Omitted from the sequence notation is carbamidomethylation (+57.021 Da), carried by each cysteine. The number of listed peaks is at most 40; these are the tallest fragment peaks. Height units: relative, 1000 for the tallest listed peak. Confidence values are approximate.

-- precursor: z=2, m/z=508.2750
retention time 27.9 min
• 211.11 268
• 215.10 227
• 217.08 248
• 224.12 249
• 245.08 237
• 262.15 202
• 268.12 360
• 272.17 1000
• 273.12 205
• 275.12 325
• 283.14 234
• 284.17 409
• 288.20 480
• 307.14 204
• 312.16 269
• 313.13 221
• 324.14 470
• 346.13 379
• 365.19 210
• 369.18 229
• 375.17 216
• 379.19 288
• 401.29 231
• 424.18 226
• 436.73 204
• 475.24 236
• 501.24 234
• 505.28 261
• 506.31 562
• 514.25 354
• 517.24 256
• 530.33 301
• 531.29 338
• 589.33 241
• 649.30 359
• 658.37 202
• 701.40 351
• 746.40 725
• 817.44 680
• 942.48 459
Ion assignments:
- y2 +LR, 288.20
- y3 +L, 401.29
- y4 +E, 530.33
- y6 +SE, 746.40
- y7 +A, 817.44
- y6-NH3^2, 365.19
Best candidate: TPASEELLR
P(correct): 0.99
PTMs: none
Molecular formula: C43H74N12O16
Calculated mass: 1014.5346 Da
Mass error: +0.9 ppm
Matched intensity: 20%
Bonds covered: 5 of 8
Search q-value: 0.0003
Observed mass: 1014.535 Da

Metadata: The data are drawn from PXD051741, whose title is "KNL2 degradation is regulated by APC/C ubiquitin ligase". organism=Arabidopsis thaliana. The sample: extract: IgG bead affinity purification, in-gel tryptic digest. Protease for the digest: trypsin. The instrument was maXis.